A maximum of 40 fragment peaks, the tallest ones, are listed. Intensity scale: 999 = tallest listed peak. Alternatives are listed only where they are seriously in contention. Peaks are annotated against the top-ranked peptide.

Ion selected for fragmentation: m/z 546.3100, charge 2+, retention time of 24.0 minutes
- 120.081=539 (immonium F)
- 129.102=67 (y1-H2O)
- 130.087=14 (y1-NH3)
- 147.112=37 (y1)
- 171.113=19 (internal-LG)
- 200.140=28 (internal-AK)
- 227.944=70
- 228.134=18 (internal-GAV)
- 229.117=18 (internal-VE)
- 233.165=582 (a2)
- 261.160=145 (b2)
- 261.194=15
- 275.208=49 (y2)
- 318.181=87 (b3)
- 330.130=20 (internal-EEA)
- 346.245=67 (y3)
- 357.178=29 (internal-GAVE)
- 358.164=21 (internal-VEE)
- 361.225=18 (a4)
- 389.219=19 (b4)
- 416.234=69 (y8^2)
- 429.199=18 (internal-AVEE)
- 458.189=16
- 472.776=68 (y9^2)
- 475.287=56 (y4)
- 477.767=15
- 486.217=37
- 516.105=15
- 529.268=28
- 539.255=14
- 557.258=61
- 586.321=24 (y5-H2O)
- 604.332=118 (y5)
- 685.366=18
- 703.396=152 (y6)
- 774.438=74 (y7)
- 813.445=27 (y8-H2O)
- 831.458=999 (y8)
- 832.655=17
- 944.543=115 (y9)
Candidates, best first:
- FLGAVEEAKK: confident
Modifications: none
Calculated mass: 1090.6023 Da
Precursor mass error: +2.9 ppm
Matched intensity: 92%
Bonds covered: 9 of 9
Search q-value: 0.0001
Source protein: Alpha-aminoadipic semialdehyde dehydrogenase (ALDH7A1, G5BHU2)
Organism: Heterocephalus glaber
Order not fixed by the main ion series: none

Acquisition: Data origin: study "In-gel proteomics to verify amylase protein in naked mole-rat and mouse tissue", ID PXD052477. The study's record names Mus musculus and Heterocephalus glaber. The sample: extract: in-gel tryptic digest. enzyme=trypsin. For these measurements the instrument was Orbitrap Exploris 480 and fragmentation was done by HCD.